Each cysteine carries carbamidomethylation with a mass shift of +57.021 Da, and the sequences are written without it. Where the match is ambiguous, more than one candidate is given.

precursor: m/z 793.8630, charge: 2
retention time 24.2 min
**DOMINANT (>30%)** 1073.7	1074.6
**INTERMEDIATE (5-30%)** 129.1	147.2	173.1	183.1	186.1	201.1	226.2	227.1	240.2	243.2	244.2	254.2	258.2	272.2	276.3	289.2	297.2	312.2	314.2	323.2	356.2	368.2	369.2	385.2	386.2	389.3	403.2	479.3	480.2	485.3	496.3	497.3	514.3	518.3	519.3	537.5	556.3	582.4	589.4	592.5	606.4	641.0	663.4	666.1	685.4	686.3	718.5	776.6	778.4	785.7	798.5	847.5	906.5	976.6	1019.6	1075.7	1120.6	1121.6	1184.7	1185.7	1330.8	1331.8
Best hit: EAANQPEEEAEIEK (99%)
Modifications: none
Formula: C65H103N17O29
Theoretical neutral mass: 1585.7108 Da
Precursor error: +0.4 ppm
Share of listed intensity explained: 51%
Backbone bonds with an ion: 12 of 13
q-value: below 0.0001
Protein: Uncharacterized protein (TGME49_274160, S8F5F5)
Position in protein: 216-229
Taxon: Toxoplasma gondii
Order not shown by the fragments: E1-A2
Fragment matches: 1073.7 [y(9)] | 1074.6 [y(9) isotope] | 201.1 [b(2)] | 537.5 [y(9) 2+] | 129.1 [y(1)-H2O] | 514.3 [b(5)] | 368.2 [b(4)-H2O] | 496.3 [b(5)-H2O] | 592.5 [y(10)-H2O 2+] | 386.2 [b(4)] | 589.4 [y(5)] | 183.1 [b(2)-H2O] | 718.5 [y(6)] | 518.3 [y(4)] | 847.5 [y(7)] | 276.3 [y(2)] | 258.2 [y(2)-H2O] | 389.3 [y(3)] | 272.2 [b(3)] | 147.2 [y(1)] | 976.6 [y(8)] | 173.1 [a(2)] | 254.2 [b(3)-H2O]

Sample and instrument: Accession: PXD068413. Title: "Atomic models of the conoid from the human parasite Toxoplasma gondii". The sample was taken from Toxoplasma gondii. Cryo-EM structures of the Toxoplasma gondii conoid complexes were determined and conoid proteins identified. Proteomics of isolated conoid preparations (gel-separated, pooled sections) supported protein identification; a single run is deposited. The proteins underwent trypsin digestion. The instrument in this experiment was Orbitrap Eclipse. Fragments were measured at unit resolution, so match them within 0.5 m/z.